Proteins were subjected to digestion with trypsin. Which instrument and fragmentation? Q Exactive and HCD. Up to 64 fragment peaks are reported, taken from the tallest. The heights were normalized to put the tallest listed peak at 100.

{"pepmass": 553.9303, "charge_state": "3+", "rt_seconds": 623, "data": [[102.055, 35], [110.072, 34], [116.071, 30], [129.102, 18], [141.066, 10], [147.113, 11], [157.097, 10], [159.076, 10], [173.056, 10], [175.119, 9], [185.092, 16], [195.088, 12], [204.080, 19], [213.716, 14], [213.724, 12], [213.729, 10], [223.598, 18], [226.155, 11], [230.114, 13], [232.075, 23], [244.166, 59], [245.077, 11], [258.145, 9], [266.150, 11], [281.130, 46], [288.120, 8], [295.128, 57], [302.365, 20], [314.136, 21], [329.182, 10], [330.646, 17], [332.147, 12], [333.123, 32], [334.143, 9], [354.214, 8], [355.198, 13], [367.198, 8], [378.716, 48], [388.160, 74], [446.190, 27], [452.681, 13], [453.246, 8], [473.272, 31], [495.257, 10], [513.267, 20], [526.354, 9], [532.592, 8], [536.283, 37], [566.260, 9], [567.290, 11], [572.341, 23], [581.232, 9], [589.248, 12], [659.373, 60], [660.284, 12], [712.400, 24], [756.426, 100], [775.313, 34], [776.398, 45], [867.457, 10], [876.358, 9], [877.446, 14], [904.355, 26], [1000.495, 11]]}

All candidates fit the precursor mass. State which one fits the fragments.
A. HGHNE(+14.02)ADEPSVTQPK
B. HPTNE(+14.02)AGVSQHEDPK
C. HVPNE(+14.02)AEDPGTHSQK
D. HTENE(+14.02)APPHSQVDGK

Answer: A (HGHNE(+14.02)ADEPSVTQPK). Matched b and y fragment ions: 20 for A, 2 for B, 1 for C and 1 for D.

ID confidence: probable, 90%
Matched peaks:
m/z 147.113: y1 +K
m/z 244.166: y2 +P
m/z 473.272: y4 +TQ
m/z 572.341: y5 +V
m/z 659.373: y6 +S
m/z 756.426: y7 +P
m/z 378.716: y7++
m/z 1000.495: y9 +DE
m/z 195.088: b2 +HG
m/z 332.147: b3 +H
m/z 446.190: b4 +N
m/z 223.598: b4++
m/z 589.248: b5 +E(+14.02)
m/z 295.128: b5++
m/z 660.284: b6 +A
m/z 330.646: b6++
m/z 775.313: b7 +D
m/z 388.160: b7++
m/z 904.355: b8 +E
m/z 452.681: b8++
m/z 129.102: y1-H2O
m/z 226.155: y2-H2O
m/z 354.214: y3-H2O
m/z 355.198: y3-NH3
m/z 867.457: y8-H2O
m/z 314.136: b3-H2O
m/z 876.358: a8
m/z 157.097: internal PS-CO
m/z 185.092: internal PS
m/z 230.114: internal TQ
m/z 245.077: internal DE
m/z 329.182: internal VTQ
m/z 513.267: internal PSVTQ
m/z 102.055: Imm-E
m/z 110.072: Imm-H